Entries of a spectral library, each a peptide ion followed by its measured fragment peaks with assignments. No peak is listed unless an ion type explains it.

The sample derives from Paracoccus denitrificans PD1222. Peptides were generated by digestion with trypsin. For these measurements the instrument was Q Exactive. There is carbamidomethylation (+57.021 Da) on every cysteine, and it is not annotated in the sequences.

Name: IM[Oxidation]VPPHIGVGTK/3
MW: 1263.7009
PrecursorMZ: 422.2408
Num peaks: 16
110.07 100 immonium H
116.07 6 y2-NH3++
129.10 64 y1-H2O+
130.09 33 y1-NH3+
147.11 29 y1+
197.13 35 b2-CH4SO+
261.13 37 b2+
305.18 7 y3+
356.21 19 y7++
404.74 36 y8++
453.26 78 y9++
461.27 39 y5+
574.36 26 y6+
711.42 7 y7+
808.46 46 y8+
905.52 35 y9+
Est. probability: 0.99

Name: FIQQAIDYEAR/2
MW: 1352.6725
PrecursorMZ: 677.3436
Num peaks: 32
101.07 46 immonium Q
102.06 3 immonium E
120.08 64 immonium F
136.08 6 immonium Y
158.09 2 y1-NH3+
175.12 19 y1+
201.09 3 int EA
229.13 3 y2-NH3+
233.17 100 a2+
242.15 8 int IQ
246.16 34 y2+
257.12 16 int QQ
261.16 24 b2+
300.16 4 int AID
328.16 6 int QQA
370.21 3 int IQQ
375.20 8 y3+
389.22 16 b3+
441.25 6 int IQQA
517.28 3 b4+
521.24 3 y4-NH3+
538.26 85 y4+
588.32 6 b5+
653.29 48 y5+
766.37 39 y6+
837.41 53 y7+
947.46 8 y8-H2O+
948.45 14 y8-NH3+
965.47 38 y8+
1075.51 5 y9-H2O+
1076.50 22 y9-NH3+
1093.53 38 y9+
Est. probability: 0.99

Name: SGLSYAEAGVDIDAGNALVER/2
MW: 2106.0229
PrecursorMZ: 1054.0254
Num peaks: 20
175.12 23 y1+
235.11 6 int YA
258.15 12 b3+
304.16 12 y2+
327.17 19 b4-H2O+
403.23 9 y3+
490.23 7 b5-H2O+
561.27 7 b6-H2O+
758.42 10 y7+
779.36 7 b8+
829.45 55 y8+
935.44 8 b10+
944.49 36 y9+
1057.57 35 y10+
1172.59 80 y11+
1271.67 32 y12+
1328.68 100 y13+
1399.72 86 y14+
1528.75 50 y15+
1599.80 33 y16+
Est. probability: 0.90

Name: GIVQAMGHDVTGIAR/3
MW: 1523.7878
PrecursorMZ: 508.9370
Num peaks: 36
110.07 13 immonium H
143.12 100 a2+
158.09 2 y1-NH3+
167.09 4 int GH-CO
171.11 43 b2+
172.11 3 int QA-CO
175.12 12 y1+
195.09 8 int GH
200.10 6 int QA
201.12 4 int VT
228.13 27 int VQ
246.16 7 y2+
253.09 4 int HD
258.15 4 int VTG
270.18 7 b3+
299.17 13 int VQA
310.12 4 int GHD
326.13 3 int MGH
397.16 2 int AMGH
416.26 14 y4+
434.74 18 y8++
463.25 16 y9++
517.31 24 y5+
528.77 14 y10++
555.28 3 b11++
564.29 32 y11++
616.38 20 y6+
619.31 19 y12-H2O++
619.80 40 y12-NH3++
628.31 8 y12++
677.85 13 y13++
731.40 33 y7+
868.47 9 y8+
925.48 22 y9+
1056.53 11 y10+
1127.56 12 y11+
Est. probability: 0.99

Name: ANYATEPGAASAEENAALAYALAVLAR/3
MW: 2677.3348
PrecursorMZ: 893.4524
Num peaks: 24
185.13 6 int AL
186.09 25 b2+
235.11 5 int YA
244.09 7 int EN
246.16 26 y2+
297.16 7 int PGAA
349.15 37 b3+
359.24 29 y3+
420.19 10 b4+
458.31 35 y4+
503.23 18 b5-H2O+
521.24 10 b5+
529.35 39 y5+
632.27 37 b6-H2O+
633.26 24 b6-NH3+
642.43 52 y6+
650.28 31 b6+
713.47 69 y7+
875.38 10 b9+
876.53 91 y8+
946.42 6 b10+
947.57 100 y9+
1060.66 63 y10+
1131.70 43 y11+
Est. probability: 0.99

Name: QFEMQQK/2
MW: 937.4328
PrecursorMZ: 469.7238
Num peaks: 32
84.05 84 immonium E-H2O
84.08 49 immonium K-NH3
101.07 95 a1+
102.06 100 immonium E
104.05 34 immonium M
120.08 71 immonium F
129.10 78 y1-H2O+
130.09 37 y1-NH3+
147.11 65 y1+
248.14 36 a2+
257.12 10 int QQ
257.16 29 y2-H2O+
258.12 29 b2-H2O+
258.15 54 y2-NH3+
259.11 43 b2-NH3+
260.11 20 int MQ
275.17 36 y2+
276.13 7 b2+
385.22 28 y3-H2O+
386.20 49 y3-NH3+
387.17 27 b3-H2O+
388.15 36 b3-NH3+
403.23 20 y3+
460.72 90 parent-H2O++
517.25 10 y4-NH3+
518.21 24 b4-H2O+
534.27 55 y4+
645.30 24 y5-H2O+
646.27 29 b5-H2O+
663.31 55 y5+
774.32 7 b6-H2O+
810.38 10 y6+
Est. probability: 0.99